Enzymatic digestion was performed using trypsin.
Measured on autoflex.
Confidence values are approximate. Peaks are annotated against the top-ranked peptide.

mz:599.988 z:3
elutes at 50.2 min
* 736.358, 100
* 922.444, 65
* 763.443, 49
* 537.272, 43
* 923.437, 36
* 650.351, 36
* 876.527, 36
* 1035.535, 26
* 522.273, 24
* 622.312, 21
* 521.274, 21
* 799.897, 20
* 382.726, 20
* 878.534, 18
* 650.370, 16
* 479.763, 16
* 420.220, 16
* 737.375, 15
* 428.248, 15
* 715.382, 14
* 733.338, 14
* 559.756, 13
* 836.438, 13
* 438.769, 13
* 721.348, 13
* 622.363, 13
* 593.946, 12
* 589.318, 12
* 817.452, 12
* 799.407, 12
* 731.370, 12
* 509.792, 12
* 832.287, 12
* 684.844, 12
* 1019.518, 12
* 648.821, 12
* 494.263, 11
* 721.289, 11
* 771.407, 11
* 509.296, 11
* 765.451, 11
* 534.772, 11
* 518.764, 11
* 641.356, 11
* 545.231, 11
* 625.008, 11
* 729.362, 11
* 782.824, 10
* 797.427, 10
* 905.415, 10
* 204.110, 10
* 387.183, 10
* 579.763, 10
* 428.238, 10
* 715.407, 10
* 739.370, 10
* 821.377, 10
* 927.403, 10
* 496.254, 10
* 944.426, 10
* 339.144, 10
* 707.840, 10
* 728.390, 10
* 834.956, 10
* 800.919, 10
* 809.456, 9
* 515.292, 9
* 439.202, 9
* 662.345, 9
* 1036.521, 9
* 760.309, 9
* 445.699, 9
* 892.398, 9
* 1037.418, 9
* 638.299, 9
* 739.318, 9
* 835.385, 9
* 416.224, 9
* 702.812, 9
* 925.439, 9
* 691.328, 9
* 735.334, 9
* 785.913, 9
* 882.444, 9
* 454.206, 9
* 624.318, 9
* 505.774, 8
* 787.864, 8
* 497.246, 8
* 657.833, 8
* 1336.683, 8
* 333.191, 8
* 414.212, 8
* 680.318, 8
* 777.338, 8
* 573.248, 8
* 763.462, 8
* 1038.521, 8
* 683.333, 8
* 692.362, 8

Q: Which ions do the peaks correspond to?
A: 333.191 y(2), 420.220 y(3), 521.274 y(4), 622.312 y(5), 736.358 y(6), 922.444 y(7), 1035.535 y(8), 537.272 b(5), 650.370 b(6), 763.443 b(7), 876.527 b(8), 438.769 b(8)^2, 905.415 y(7)-NH3, 622.363 a(6), 414.212 internal-LWN

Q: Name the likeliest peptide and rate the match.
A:
  KEHAAIILWNTTSWK	0.99